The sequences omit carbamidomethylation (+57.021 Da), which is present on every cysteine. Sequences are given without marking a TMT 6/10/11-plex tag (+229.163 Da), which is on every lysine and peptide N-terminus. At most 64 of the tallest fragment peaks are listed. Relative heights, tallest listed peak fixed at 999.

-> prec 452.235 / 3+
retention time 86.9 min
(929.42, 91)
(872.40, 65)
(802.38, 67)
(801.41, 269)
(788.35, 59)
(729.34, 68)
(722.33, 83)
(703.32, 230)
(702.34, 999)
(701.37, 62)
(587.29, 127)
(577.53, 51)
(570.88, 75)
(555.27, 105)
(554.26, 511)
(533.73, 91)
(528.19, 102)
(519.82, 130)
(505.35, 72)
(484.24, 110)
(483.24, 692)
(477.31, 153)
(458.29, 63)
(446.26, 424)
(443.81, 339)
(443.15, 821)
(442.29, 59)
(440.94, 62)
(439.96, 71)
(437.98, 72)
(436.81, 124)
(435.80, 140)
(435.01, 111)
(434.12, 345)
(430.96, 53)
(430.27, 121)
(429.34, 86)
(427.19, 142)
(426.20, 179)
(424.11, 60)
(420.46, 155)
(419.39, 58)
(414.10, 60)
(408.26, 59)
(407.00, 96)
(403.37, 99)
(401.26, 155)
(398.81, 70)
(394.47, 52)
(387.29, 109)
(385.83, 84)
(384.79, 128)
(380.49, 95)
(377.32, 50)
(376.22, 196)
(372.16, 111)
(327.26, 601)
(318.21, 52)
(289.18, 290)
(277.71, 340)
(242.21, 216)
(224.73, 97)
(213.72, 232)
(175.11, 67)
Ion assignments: 175.11 is y1 +R, 289.18 is y3 +GG, 426.20 is y4 +H, 213.72 is y4++, 483.24 is y5 +G, 242.21 is y5++, 554.26 is y6 +A, 277.71 is y6++, 327.26 is y7++ +V, 384.79 is y8++ +D, 458.29 is b2 +DL, 587.29 is b3 +E, 702.34 is b4 +D, 801.41 is b5 +V, 401.26 is b5++, 872.40 is b6 +A, 929.42 is b7 +G, 533.73 is b8++ +H, 408.26 is y4-H2O, 430.27 is a2, 446.26 is parent-H2O+++, 484.24 is y5 isotope, 555.27 is y6 isotope, 703.32 is b4 isotope, 802.38 is b5 isotope
Peptide call: DLEDVAGHGGR (very high, 99%)
Mods: only the fixed ones
Backbone bonds with an ion: 8 of 10
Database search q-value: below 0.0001
Protein match: Cd99 protein (Cd99, B4F7A5)
Species: Rattus norvegicus
Observed mass: 1353.683 Da

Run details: Sample source (organism): Rattus norvegicus. Enzymatic digestion was performed using trypsin. Data were collected with CID fragmentation on Orbitrap Fusion Lumos. Low-resolution MS/MS; allow 0.5 m/z on fragment masses.